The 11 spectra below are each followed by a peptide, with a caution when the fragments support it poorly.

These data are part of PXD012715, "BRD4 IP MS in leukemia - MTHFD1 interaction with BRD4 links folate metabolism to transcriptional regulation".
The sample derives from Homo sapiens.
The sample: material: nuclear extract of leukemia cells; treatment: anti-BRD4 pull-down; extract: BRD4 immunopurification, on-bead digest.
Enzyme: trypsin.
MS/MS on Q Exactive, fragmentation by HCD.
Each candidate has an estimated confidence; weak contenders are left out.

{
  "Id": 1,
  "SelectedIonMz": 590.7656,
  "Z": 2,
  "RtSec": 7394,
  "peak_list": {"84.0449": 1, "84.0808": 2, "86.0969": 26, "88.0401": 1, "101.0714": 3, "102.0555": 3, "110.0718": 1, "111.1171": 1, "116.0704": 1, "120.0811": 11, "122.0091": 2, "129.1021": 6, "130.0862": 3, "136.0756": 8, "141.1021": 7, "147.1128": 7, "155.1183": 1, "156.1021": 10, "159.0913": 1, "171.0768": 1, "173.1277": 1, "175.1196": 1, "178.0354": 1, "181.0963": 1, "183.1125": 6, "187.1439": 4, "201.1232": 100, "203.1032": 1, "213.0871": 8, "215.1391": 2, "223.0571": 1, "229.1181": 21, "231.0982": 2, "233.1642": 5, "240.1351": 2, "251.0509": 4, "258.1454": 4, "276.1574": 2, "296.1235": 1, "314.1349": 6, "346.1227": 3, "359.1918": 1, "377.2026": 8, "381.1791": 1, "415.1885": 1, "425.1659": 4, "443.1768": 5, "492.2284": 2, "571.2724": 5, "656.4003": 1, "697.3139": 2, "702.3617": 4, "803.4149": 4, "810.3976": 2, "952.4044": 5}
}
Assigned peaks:
a2: 201.1232
imm L/I: 86.0969
b2: 229.1181
y3: 377.2026
int PD: 213.0871
y1: 147.1128
int PDT: 314.1349
y1-H2O: 129.1021
y8: 952.4044
y5-H2O: 571.2724
int PDTE: 443.1768
y6: 702.3617
y2-H2O: 258.1454
int C[Methylthio]T: 251.0509
int TL-CO: 187.1439
y7: 803.4149
imm E: 102.0555
int DTE: 346.1227
y1-NH3: 130.0862
y4: 492.2284
int TL: 215.1391
int TE: 231.0982
imm K-NH3: 84.0808
y2: 276.1574
int C[Methylthio]T-CO: 223.0571
int PDT-H2O: 296.1235
int TE-CO: 203.1032
a1: 88.0401
y3-H2O: 359.1918
imm E-H2O: 84.0449
Possible identities: {"DIC[Methylthio]TLPDTEK": 0.99}

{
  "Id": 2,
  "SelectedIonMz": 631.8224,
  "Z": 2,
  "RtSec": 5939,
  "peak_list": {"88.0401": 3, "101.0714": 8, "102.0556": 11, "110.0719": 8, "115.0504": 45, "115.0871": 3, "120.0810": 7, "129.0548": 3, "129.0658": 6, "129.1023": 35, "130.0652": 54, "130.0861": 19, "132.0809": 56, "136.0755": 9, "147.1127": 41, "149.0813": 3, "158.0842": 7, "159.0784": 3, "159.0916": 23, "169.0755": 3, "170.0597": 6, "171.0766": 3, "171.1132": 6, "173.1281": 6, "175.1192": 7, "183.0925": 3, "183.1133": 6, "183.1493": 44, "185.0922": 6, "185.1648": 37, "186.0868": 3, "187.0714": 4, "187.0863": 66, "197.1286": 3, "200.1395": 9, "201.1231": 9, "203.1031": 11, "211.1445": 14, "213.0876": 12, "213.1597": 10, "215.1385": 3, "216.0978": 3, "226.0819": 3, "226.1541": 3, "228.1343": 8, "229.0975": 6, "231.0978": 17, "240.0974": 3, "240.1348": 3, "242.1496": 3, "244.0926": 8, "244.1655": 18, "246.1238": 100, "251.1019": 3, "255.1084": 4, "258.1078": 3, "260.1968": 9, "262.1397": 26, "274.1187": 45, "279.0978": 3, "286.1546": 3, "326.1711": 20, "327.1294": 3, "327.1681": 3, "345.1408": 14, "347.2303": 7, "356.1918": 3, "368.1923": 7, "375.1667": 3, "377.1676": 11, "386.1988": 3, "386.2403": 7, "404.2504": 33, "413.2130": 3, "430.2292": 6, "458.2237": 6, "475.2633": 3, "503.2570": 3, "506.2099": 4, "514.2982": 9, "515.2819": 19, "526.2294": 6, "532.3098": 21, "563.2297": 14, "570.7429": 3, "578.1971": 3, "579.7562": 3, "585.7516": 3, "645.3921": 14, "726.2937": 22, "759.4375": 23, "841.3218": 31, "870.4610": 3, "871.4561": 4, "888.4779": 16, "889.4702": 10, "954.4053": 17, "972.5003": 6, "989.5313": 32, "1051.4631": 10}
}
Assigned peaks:
a2: 246.1238
b2: 274.1187
y1: 147.1127
y1-H2O: 129.1023
y4: 404.2504
y9: 989.5313
y7: 759.4375
imm W: 159.0916
y5: 532.3098
y1-NH3: 130.0861
y5-NH3: 515.2819
y8: 888.4779
y6: 645.3921
int TEN: 345.1408
imm E: 102.0556
y5-H2O: 514.2982
y2: 260.1968
imm Q: 101.0714
y4-H2O: 386.2403
y3: 347.2303
int TENI: 458.2237
y9-NH3: 972.5003
y8-NH3: 871.4561
int NIQ: 356.1918
int TEN-H2O: 327.1294
b3: 375.1667
y8-H2O: 870.4610
int NIQG: 413.2130
Possible identities: {"SWTENIQGSIK": 0.99}

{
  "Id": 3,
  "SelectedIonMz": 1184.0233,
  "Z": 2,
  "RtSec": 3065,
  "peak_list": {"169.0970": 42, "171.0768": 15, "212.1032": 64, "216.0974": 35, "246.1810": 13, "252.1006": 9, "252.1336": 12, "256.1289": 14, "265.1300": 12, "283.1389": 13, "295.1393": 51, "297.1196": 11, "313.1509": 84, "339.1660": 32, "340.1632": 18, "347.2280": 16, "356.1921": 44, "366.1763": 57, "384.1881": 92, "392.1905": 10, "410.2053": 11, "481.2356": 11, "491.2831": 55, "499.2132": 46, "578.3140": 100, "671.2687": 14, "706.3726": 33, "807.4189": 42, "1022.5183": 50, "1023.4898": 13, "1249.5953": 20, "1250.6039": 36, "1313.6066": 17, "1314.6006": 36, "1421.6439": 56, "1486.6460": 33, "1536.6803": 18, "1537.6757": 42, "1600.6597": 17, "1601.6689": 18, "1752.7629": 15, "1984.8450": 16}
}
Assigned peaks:
y6: 578.3140
b4: 384.1881
int PNT: 313.1509
int PN: 212.1032
b4-H2O: 366.1763
y15-CH4SO: 1421.6439
y5: 491.2831
int PNT-H2O: 295.1393
y10: 1022.5183
int PASGAN[Deamidated]: 499.2132
a4: 356.1921
b2: 169.0970
y8: 807.4189
int NT: 216.0974
y7: 706.3726
y13-CH4SO: 1249.5953
y16 iso1: 1601.6689
y16-CH4SO: 1536.6803
y13: 1313.6066
y16: 1600.6597
y3: 347.2280
int PAS: 256.1289
y2: 246.1810
b3: 283.1389
b3-H2O: 265.1300
b5: 481.2356
int PNTP: 410.2053
Possible identities: {"APNTPASGAN[Deamidated]GDGSM[Oxidation]SQTQSGSTVK": 0.50, "APNTPASGANGDGSM[Oxidation]SQ[Deamidated]TQSGSTVK": 0.45}

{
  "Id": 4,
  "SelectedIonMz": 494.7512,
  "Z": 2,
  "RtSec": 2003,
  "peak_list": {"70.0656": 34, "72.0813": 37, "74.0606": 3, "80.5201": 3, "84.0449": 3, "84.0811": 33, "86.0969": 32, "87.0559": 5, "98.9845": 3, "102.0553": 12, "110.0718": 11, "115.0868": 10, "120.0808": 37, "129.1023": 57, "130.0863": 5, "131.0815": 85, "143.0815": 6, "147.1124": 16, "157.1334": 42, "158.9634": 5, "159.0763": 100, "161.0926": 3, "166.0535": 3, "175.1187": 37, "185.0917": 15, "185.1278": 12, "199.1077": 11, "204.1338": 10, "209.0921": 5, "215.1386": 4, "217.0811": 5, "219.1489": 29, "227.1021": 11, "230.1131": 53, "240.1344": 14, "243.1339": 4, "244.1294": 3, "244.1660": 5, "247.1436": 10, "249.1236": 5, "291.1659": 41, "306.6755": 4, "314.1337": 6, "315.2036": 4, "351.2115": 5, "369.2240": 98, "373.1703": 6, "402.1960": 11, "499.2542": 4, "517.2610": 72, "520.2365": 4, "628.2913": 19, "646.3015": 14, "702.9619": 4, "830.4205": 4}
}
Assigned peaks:
b2: 159.0763
a2: 131.0815
y5: 517.2610
y1-H2O: 129.1023
b3: 230.1131
int AI-CO: 157.1334
y3: 291.1659
imm P: 70.0656
imm K-NH3: 84.0811
imm L/I: 86.0969
y6-H2O: 628.2913
y1: 147.1124
y6: 646.3015
imm E: 102.0553
int AI: 185.1278
int EP: 227.1021
y4-H2O: 402.1960
int EP-CO: 199.1077
y2: 204.1338
int AA-CO: 115.0868
int PES: 314.1337
int AA: 143.0815
int EP-H2O: 209.0921
int ES: 217.0811
y1-NH3: 130.0863
y5-H2O: 499.2542
y8: 830.4205
int IE: 243.1339
int IE-CO: 215.1386
imm E-H2O: 84.0449
Possible identities: {"SAAIEPESGK": 0.99}

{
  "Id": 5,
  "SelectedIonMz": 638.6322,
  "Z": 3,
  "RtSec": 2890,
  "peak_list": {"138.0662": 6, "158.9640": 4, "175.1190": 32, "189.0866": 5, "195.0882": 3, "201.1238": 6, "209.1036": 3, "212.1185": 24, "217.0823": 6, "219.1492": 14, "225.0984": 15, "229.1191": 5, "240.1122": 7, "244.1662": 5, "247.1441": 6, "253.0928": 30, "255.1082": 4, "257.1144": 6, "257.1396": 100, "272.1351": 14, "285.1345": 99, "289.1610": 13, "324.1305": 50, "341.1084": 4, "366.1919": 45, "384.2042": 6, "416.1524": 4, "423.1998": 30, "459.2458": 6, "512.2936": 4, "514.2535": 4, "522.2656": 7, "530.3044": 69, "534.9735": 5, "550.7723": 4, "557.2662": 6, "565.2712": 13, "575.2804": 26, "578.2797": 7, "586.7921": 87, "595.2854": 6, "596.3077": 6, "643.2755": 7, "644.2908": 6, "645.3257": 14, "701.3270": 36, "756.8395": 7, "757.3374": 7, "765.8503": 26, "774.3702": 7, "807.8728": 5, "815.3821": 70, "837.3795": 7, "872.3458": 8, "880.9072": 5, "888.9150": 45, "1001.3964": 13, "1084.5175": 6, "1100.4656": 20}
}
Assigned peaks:
a2: 257.1396
b2: 285.1345
y10 2+: 586.7921
y15 2+: 815.3821
y4: 530.3044
b3-H2O: 366.1919
y16 2+: 888.9150
y13 2+: 701.3270
y1: 175.1190
y14 2+: 765.8503
y5: 645.3257
y2-NH3: 272.1351
int FV-CO: 219.1492
y2: 289.1610
y6: 774.3702
y10-NH3 2+: 578.2797
b3: 384.2042
int FV: 247.1441
y9-NH3: 1084.5175
int VE-CO: 201.1238
int VE: 229.1191
y8-NH3 2+: 514.2535
y4-H2O: 512.2936
Possible identities: {"HFVEGGDAGNREDQINR": 0.99}

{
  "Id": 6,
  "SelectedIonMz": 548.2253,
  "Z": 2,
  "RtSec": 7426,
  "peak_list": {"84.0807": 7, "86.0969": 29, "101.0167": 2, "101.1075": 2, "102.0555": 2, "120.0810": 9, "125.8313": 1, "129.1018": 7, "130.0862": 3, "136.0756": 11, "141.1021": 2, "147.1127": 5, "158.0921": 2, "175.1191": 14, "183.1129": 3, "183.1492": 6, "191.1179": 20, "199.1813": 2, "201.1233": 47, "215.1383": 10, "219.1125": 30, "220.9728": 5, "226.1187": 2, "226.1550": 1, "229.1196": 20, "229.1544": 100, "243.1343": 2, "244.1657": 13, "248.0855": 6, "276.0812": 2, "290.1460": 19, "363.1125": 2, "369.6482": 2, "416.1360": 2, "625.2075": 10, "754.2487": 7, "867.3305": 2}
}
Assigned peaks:
a2: 201.1233
imm L/I: 86.0969
b2: 229.1196
y2: 290.1460
y1: 175.1191
y5: 625.2075
y6: 754.2487
y1-NH3: 158.0921
y7: 867.3305
imm E: 102.0555
Possible identities: {"DLLEC[Methylthio]ADDR": 0.99}

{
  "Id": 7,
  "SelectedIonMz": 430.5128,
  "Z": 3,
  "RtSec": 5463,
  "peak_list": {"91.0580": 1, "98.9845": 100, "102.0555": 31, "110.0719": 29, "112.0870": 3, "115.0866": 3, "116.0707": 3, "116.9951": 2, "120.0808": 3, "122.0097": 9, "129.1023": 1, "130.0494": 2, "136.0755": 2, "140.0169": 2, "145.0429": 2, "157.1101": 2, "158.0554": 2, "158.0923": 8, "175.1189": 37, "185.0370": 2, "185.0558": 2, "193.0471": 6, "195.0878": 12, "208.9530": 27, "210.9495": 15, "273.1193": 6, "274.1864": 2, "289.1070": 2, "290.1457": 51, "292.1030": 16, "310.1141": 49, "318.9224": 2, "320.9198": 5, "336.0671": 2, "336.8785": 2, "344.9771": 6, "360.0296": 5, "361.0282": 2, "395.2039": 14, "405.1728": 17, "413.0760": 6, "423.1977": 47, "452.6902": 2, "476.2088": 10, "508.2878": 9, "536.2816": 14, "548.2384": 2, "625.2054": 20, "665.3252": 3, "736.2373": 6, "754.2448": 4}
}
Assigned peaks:
y2: 290.1457
b3: 310.1141
b4: 423.1977
y1: 175.1189
imm E: 102.0555
imm H: 110.0719
y5: 625.2054
y3: 405.1728
b3-H2O: 292.1030
a4: 395.2039
b5: 536.2816
b2: 195.0878
y4: 476.2088
a5: 508.2878
y1-NH3: 158.0923
y2-NH3: 273.1193
y6-H2O: 736.2373
y6: 754.2448
imm R-NH3: 112.0870
b6: 665.3252
int C[Methylthio]AD: 336.0671
Possible identities: {"HGDLLEC[Methylthio]ADDR": 0.99}

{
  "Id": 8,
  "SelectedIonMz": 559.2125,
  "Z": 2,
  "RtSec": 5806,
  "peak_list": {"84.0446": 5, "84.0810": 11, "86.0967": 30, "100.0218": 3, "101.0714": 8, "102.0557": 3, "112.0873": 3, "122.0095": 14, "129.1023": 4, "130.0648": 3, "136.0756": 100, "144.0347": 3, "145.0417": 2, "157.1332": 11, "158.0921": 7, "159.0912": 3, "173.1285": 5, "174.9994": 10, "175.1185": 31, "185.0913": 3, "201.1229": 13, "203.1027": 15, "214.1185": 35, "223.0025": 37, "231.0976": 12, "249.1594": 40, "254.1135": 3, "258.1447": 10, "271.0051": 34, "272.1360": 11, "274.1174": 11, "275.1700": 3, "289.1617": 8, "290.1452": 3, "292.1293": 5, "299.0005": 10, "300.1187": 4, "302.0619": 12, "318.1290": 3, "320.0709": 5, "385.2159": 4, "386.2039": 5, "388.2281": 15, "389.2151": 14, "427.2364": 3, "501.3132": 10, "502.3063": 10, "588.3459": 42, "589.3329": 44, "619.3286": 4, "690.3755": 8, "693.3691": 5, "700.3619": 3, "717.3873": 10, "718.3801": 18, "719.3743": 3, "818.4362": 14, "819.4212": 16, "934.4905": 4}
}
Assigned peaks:
y5: 589.3329
a2: 271.0051
y1: 175.1185
imm L/I: 86.0967
y6: 718.3801
y7: 819.4212
a1: 122.0095
y3: 389.2151
y2-H2O: 272.1360
y4: 502.3063
b2: 299.0005
y1-NH3: 158.0921
imm E-H2O: 84.0446
int TES-H2O: 300.1187
y2: 290.1452
y6-H2O: 700.3619
int TES: 318.1290
imm E: 102.0557
imm R-NH3: 112.0873
Possible identities: {"C[Methylthio]C[Methylthio]TESLVN[Deamidated]R": 0.50}

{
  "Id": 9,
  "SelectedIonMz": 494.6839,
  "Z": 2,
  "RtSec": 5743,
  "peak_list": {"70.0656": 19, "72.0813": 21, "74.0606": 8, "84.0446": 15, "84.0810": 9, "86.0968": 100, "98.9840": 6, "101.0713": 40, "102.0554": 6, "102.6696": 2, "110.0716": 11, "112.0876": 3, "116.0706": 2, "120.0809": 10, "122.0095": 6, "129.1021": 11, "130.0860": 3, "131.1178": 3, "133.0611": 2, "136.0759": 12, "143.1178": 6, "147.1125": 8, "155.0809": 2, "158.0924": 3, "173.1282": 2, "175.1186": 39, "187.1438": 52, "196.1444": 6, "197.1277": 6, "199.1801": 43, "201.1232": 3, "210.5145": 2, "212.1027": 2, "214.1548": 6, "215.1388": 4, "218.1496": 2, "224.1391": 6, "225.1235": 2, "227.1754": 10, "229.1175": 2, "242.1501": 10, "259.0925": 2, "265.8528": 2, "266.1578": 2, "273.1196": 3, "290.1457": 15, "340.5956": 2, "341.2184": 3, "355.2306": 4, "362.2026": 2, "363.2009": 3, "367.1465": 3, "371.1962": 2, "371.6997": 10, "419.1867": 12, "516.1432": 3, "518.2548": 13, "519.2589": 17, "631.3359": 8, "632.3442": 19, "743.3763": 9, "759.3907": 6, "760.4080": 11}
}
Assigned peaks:
imm L/I: 86.0968
a2: 187.1438
imm E-H2O: 84.0446
y1-H2O: 129.1021
imm K-NH3: 84.0810
y1: 147.1125
a1: 74.0606
b2-H2O: 197.1277
imm E: 102.0554
b2: 215.1388
y2-NH3: 201.1232
y1-NH3: 130.0860
y4: 516.1432
y3: 367.1465
y2: 218.1496
Possible identities: {"TLEEC[Methylthio]C[Methylthio]AK": 0.70}

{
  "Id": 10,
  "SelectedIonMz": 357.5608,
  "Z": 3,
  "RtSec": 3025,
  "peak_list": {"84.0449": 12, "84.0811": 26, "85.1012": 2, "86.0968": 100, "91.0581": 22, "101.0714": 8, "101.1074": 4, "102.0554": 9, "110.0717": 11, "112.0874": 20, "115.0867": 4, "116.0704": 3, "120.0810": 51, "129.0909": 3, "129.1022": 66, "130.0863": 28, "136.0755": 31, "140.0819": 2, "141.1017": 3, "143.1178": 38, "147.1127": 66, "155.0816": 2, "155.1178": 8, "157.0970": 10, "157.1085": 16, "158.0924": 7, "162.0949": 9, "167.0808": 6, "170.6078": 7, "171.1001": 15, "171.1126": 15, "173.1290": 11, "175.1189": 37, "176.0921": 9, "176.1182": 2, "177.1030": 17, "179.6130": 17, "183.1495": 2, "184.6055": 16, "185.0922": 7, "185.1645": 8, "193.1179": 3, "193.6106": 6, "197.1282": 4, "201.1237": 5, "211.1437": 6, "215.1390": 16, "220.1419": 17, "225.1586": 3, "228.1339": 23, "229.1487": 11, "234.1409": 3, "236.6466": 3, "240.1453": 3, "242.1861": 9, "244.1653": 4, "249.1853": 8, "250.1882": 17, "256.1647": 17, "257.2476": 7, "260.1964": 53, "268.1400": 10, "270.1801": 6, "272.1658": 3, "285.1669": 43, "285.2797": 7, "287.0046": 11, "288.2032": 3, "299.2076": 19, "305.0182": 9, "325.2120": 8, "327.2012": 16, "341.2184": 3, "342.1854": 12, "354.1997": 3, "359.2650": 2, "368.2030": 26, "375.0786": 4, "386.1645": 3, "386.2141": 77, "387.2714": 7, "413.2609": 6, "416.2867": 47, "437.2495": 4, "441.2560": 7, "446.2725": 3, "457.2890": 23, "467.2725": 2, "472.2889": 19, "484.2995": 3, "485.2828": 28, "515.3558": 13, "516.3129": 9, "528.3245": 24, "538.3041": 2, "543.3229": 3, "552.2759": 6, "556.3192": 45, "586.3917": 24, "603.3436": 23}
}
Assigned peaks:
imm L/I: 86.0968
b3: 386.2141
y1-H2O: 129.1022
y1: 147.1127
y2: 260.1964
y4: 416.2867
b5: 556.3192
b2: 285.1669
b4: 485.2828
y1-NH3: 130.0863
imm K-NH3: 84.0811
b3-H2O: 368.2030
y6: 586.3917
a5: 528.3245
a4: 457.2890
int AVG: 228.1339
imm R-NH3: 112.0874
int VGV: 256.1647
b3-H2O 2+: 184.6055
int VAVG: 327.2012
y5: 515.3558
imm Q-NH3: 84.0449
b2-NH3: 268.1400
y2-H2O: 242.1861
imm Q: 101.0714
int VAV: 270.1801
b3 2+: 193.6106
imm K: 101.1074
b4-H2O 2+: 234.1409
b5-H2O: 538.3041
y3: 359.2650
b4-H2O: 467.2725
Possible identities: {"RQTVAVGVIK": 0.99}

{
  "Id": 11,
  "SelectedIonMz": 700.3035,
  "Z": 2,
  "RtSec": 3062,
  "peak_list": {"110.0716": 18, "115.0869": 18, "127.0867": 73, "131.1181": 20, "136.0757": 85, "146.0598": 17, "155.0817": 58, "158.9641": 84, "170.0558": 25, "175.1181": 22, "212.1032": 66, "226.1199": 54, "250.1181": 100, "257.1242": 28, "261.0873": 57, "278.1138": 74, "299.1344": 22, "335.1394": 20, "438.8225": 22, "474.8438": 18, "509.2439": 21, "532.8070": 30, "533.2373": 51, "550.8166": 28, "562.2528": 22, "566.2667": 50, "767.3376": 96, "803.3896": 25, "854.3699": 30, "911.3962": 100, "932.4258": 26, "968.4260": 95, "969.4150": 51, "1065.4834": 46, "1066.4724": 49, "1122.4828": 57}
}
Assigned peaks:
y11: 911.3962
a2: 250.1181
y9: 767.3376
y12: 968.4260
imm Y: 136.0757
b2: 278.1138
int GP-CO: 127.0867
int GPG: 212.1032
int GP: 155.0817
y14: 1122.4828
b2-NH3: 261.0873
y13 2+: 533.2373
y6: 566.2667
y13: 1065.4834
y10: 854.3699
y1: 175.1181
int PGGS: 299.1344
y5: 509.2439
b3: 335.1394
Possible identities: {"NYGPGGSGGSGGYGGR": 0.99}